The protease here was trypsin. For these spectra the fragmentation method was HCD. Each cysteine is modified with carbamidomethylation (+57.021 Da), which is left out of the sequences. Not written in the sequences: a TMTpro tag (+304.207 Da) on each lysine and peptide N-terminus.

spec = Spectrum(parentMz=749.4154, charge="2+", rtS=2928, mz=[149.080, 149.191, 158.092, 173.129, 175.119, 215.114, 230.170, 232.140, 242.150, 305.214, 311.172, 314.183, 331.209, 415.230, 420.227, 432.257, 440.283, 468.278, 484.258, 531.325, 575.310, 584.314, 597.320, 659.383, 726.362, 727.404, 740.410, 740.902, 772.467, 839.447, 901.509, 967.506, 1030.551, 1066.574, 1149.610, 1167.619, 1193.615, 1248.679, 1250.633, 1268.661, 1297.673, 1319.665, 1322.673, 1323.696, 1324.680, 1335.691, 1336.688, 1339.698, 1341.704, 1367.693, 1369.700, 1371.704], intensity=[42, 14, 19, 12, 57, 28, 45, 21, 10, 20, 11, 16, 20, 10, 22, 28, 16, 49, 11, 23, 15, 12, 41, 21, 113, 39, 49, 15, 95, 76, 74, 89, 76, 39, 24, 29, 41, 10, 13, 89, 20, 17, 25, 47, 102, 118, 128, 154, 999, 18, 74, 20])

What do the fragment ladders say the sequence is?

The neutral mass calculated from the precursor m/z 749.4154 and charge 2+ is 1496.816 Da.

y-ion ladder, read starting at the C-terminus, from H2O plus a proton (19.018):
y1 175.119: +156.101 = R
y2 232.140: +57.021 = G
y3 331.209: +99.069 = V
y4 432.257: +101.048 = T
y5 531.325: +99.068 = V
y6 659.383: +128.058 = Q
y7 772.467: +113.084 = L/I
y8 901.509: +129.042 = E
y9 1030.551: +129.042 = E
Delta mass, final y ion to intact peptide (MH+): 467.27 = Y with the terminal +304.21

In the b series, reading runs from the N-terminus and begins at a proton (1.007):
b1 468.278: +467.271 = Y with the terminal +304.21
b2 597.320: +129.042 = E
b3 726.362: +129.042 = E
b4 839.447: +113.085 = L/I
b5 967.506: +128.059 = Q
b6 1066.574: +99.068 = V
b7 1167.619: +101.045 = T
Subtract the last b ion from the whole peptide (MH+, less water): 312.19 = possibly R + R

Record: peptide YEELQVTVGR, matched; mass 1496.816 Da, calculated. Caveat: nothing in these steps tells L from I.

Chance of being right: 99%
Ions assigned: 175.119 = y1; 232.140 = y2; 331.209 = y3; 432.257 = y4; 531.325 = y5; 659.383 = y6; 772.467 = y7; 901.509 = y8; 1030.551 = y9; 468.278 = b1; 597.320 = b2; 726.362 = b3; 839.447 = b4; 967.506 = b5; 1066.574 = b6; 1167.619 = b7; 158.092 = y1-NH3; 215.114 = y2-NH3; 314.183 = y3-NH3; 415.230 = y4-NH3; 1149.610 = b7-H2O; 1248.679 = b8-H2O; 440.283 = a1; 740.410 = parent-H2O 2+; 740.902 = parent-NH3 2+; 305.214 = cleaved tag